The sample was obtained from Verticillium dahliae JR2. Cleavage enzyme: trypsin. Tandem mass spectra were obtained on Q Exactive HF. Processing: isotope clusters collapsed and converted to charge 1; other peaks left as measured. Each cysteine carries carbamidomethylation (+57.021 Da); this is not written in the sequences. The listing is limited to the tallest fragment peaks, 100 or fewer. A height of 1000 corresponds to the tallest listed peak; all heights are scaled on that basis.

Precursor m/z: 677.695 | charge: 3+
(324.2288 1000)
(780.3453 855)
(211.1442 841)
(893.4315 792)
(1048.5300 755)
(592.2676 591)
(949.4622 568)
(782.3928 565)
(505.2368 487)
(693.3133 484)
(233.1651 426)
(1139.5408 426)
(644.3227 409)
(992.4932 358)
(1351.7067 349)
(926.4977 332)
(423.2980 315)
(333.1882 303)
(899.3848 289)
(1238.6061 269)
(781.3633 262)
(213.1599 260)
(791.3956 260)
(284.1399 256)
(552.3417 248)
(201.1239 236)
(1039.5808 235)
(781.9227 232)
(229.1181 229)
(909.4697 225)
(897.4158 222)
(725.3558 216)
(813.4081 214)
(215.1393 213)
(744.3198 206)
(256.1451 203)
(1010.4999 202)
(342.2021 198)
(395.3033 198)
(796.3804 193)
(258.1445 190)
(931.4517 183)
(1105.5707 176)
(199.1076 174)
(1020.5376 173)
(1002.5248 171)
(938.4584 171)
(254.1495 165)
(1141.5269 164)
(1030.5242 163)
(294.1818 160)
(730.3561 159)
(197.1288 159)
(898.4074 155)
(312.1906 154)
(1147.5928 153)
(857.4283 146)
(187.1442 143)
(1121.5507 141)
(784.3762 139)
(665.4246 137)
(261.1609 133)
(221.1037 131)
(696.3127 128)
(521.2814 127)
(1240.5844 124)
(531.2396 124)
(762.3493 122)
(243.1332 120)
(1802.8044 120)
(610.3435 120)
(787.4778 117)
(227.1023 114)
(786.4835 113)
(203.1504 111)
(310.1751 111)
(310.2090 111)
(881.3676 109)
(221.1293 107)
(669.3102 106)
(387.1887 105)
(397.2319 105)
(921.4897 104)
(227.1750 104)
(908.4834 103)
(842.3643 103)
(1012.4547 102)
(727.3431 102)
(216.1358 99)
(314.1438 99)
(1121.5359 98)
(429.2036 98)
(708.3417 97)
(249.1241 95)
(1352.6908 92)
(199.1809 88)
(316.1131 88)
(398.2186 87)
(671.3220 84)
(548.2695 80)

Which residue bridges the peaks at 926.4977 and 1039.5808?
The spacing comes out at 113.0831. That corresponds to leucine or isoleucine (L/I), residue mass 113.0841.

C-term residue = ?
R (arginine).

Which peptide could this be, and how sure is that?
ASLDLNAGAIIVLSTSGDSAR - 0.99

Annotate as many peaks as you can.
b3-H2O	254.1495
int. NAGA	314.1438
y3	333.1882
int. LDL	342.2021
b4	387.1887
y5	505.2368
y6	592.2676
y7	693.3133
b8-NH3	725.3558
y8-H2O	762.3493
y8	780.3453
b9-NH3	796.3804
b9	813.4081
y9	893.4315
b10-H2O	908.4834
b10-NH3	909.4697
b10	926.4977
y10	992.4932
b11	1039.5808
y11	1105.5707

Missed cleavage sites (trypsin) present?
Zero missed sites.

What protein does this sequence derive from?
Pyruvate kinase (BJF96_g1219, A0A2J8CF38), residues 402 to 422.

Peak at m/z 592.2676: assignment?
m/z: 592.2676 | Ion: y6 | Description: the last 6 residues (SGDSAR), charge 1+

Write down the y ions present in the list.
y3, y5, y6, y7, y8, y9, y10 and y11.